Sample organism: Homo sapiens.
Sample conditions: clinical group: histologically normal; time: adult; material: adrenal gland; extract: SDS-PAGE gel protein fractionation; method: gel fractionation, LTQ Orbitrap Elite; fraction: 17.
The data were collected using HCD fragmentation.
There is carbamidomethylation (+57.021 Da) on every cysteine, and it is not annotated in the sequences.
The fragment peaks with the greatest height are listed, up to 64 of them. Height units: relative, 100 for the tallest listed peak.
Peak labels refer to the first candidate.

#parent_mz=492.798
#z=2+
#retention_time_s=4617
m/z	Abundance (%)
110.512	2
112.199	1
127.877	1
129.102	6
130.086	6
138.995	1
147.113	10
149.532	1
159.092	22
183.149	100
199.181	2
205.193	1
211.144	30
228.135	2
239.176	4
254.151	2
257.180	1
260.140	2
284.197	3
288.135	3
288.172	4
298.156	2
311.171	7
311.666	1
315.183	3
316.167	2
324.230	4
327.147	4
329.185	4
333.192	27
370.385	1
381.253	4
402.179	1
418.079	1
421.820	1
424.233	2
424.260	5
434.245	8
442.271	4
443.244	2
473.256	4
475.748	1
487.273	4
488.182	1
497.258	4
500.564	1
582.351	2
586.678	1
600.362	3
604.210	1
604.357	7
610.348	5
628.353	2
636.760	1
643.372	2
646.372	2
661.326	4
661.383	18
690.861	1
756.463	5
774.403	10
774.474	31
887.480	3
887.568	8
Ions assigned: y1 = 147.113 | y2 = 333.192 | y3 = 434.245 | y5 = 604.357 | y6 = 661.383 | b2 = 211.144 | b3 = 324.230 | b4 = 381.253 | y1-H2O = 129.102 | y1-NH3 = 130.086 | y2-H2O = 315.183 | y2-NH3 = 316.167 | y4-H2O = 473.256 | y6-H2O = 643.372 | a2 = 183.149 | GLG internal = 228.135 | TW-CO internal = 260.140 | LIG internal = 284.197 | TW internal = 288.135 | GLGT internal = 329.185 | immonium W = 159.092
Interpretation: PLIGLGTWK [weak, 50%]; or PILGLGTWK [weak, 50%]
I/L variants: identical fragment masses.